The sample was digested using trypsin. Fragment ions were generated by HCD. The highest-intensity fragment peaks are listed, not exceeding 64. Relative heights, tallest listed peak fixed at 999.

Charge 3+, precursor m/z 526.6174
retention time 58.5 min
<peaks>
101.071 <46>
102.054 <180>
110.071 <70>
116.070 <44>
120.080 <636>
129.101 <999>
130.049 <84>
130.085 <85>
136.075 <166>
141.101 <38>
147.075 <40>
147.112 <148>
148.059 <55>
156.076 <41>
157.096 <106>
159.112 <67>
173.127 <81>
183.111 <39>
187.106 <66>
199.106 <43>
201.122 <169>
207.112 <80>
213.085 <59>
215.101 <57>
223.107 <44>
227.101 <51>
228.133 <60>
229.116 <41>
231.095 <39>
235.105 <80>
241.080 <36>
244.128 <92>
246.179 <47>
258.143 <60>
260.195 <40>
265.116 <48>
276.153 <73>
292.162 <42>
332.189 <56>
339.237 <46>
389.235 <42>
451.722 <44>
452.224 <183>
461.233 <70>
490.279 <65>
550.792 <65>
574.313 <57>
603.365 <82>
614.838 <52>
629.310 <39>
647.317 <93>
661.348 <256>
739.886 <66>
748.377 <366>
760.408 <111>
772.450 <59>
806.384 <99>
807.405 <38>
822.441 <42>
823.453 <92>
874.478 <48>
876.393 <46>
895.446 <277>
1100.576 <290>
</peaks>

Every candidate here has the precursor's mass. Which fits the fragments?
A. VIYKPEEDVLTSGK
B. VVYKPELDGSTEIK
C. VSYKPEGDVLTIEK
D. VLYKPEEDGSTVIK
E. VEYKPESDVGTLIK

Option C: VSYKPEGDVLTIEK. b and y ion matches: 2 for A, 5 for B, 11 for C, 3 for D and 4 for E.

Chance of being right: 99%
Fragment matches: Imm-E at 102.054, y1-H2O at 129.101, y1-NH3 at 130.085, Imm-Y at 136.075, y1 at 147.112, a2 at 159.112, b2 at 187.106, y2-H2O at 258.143, y2 at 276.153, y3 at 389.235, b4-NH3 at 461.233, y4 at 490.279, y10 2+ at 550.792, y5 at 603.365, y11 2+ at 614.838, y13 2+ at 739.886, y8 at 874.478, y10 at 1100.576